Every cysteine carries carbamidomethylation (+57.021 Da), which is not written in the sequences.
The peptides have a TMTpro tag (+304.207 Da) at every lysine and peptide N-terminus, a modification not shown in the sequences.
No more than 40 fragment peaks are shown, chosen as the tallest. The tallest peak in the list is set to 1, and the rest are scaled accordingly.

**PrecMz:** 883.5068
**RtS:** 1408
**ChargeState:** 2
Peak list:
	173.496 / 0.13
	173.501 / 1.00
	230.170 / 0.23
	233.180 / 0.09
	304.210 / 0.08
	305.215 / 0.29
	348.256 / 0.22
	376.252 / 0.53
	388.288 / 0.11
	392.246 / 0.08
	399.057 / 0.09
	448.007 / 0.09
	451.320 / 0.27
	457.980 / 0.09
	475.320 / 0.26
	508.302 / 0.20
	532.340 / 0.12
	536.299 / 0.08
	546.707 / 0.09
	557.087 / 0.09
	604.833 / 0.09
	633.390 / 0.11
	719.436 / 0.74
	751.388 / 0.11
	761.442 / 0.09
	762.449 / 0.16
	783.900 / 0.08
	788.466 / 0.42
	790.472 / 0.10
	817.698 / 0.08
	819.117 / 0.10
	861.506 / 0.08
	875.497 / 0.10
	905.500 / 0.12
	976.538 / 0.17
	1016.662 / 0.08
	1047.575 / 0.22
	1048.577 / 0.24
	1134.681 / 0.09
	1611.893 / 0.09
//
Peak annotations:
| m/z | ion |
|---|---|
| 451.320 | y1 +K |
| 719.436 | y4 +PGN |
| 790.472 | y5 +A |
| 861.506 | y6 +A |
| 376.252 | b1 +A |
| 475.320 | b2 +V |
| 532.340 | b3 +G |
| 633.390 | b4 +T |
| 761.442 | b5 +Q |
| 905.500 | b7 +GS |
| 976.538 | b8 +A |
| 1047.575 | b9 +A |
| 348.256 | a1 |
| 305.215 | whole tag |
| 1048.577 | b9 13C |
Best match: AVGTQGSAAPGNK
Conf.: 99%
Modifications: only the fixed ones
Monoisotopic mass: 1764.9979 Da
Precursor mass error: +0.6 ppm
Share of listed intensity explained: 48%
Bond coverage: 9 of 12
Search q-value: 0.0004
Protein match: Transmembrane protein 41B (Tmem41b, Q5FVN2)
Protein positions: 24-36
Taxon: Rattus norvegicus
Neutral mass: 1764.999 Da
Residues the ladder does not order: G6-S7, P10-N12

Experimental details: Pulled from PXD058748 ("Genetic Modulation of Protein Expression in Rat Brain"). Organism(s): Rattus norvegicus. Sample conditions: material: whole brain. Peptides were produced with trypsin as the protease. Spectra were recorded on Orbitrap Fusion using HCD fragmentation.